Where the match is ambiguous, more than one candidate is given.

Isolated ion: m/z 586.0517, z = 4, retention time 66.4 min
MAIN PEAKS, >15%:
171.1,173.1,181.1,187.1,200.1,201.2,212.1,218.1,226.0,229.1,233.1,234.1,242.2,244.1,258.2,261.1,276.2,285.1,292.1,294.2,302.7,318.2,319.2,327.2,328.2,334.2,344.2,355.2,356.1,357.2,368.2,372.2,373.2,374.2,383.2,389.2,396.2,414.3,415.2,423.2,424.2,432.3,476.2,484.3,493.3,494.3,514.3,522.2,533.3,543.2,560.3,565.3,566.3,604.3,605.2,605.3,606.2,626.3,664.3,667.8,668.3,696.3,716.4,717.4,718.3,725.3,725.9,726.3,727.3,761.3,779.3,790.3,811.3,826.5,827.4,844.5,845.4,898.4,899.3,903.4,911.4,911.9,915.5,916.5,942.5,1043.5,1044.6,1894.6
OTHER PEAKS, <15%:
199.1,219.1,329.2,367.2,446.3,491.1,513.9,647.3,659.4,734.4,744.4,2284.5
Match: MPYKGSVEN[Deamidated]GAYKAQGVQLTAK - likely, 70%; or MPYKGSVENGAYKAQ[Deamidated]GVQLTAK - long shot, 10%
These differ only in where the modification sits.
Measured neutral mass: 2340.178 Da
Ion assignments, assuming the first:
* 200.1 = y2-18
* 218.1 = y2
* 229.1 = b2
* 261.1 = b4(2+)
* 319.2 = y3
* 414.3 = y4-18
* 423.2 = y8(2+)
* 432.3 = y4
* 560.3 = y5
* 604.3 = y11(2+)
* 647.3 = b6-17
* 659.4 = y6
* 664.3 = b6
* 668.3 = y13(2+)
* 716.4 = y7
* 725.3 = y14(2+)
* 790.3 = y15(2+)
* 826.5 = y8-18
* 827.4 = y8-17
* 844.5 = y8
* 845.4 = y8 M+1
* 911.9 = y18(2+)
* 915.5 = y9
* 916.5 = y9 M+1
* 1043.5 = y10
* 1044.6 = y10 M+1

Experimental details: This one is from Escherichia coli. Sample conditions: material: cells. Peptides were generated by digestion with trypsin. Acquisition was done on Orbitrap Fusion Lumos. Low-resolution MS/MS; allow 0.5 m/z on fragment masses.